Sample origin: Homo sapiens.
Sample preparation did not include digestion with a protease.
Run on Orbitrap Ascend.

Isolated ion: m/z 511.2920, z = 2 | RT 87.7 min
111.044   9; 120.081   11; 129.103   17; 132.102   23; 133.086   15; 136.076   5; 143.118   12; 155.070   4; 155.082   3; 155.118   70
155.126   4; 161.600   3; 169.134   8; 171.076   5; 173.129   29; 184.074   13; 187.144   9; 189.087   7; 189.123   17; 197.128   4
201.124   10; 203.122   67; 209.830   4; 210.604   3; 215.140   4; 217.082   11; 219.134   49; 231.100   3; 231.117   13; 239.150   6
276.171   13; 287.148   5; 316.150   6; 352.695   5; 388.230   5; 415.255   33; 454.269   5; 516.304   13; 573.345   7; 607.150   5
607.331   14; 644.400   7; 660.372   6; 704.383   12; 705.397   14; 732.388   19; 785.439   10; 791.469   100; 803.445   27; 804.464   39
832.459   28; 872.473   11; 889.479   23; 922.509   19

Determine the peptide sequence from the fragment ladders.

Precursor at m/z 511.2920 and 2+, hence neutral mass 1020.569 Da.

y series, C-terminal residue first, counted from water plus a proton (19.018):
y1 132.102: +113.084 = L/I
y2 219.134: +87.032 = S
y4 415.255: +196.121 = a gap consistent with P + V
y5 516.304: +101.049 = T
y6 644.400: +128.096 = K
y7 791.469: +147.069 = F
y8 922.509: +131.040 = M
MH+ exceeds the last y ion by 99.07, corresponding to V

b ions: N-terminus first, starting mass one proton (1.007):
b2 231.117: +230.110 = a gap consistent with E + T, or M + V
b 607.331: +376.214 = a gap of unknown composition
b 704.383: +97.052 = P
b 803.445: +99.062 = V
Step from the last b ion to MH+ less water: 200.12 = a gap consistent with L/I + S, or T + V

The peptide comes out as VMFKTPVSI, calculated mass 1020.568 Da. The masses do not tell L from I, so that choice is not read from the ladders.

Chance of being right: 0.99
Peaks accounted for: 120.081 (imm F); 132.102 (y1); 169.134 (internal PV-CO); 197.128 (internal PV); 201.124 (y2-H2O); 203.122 (a2); 219.134 (y2); 231.117 (b2); 276.171 (internal FK); 352.695 (b6++); 415.255 (y4); 516.304 (y5); 607.331 (b5); 644.400 (y6); 704.383 (b6); 785.439 (b7-H2O); 791.469 (y7); 803.445 (b7); 872.473 (b8-H2O); 922.509 (y8)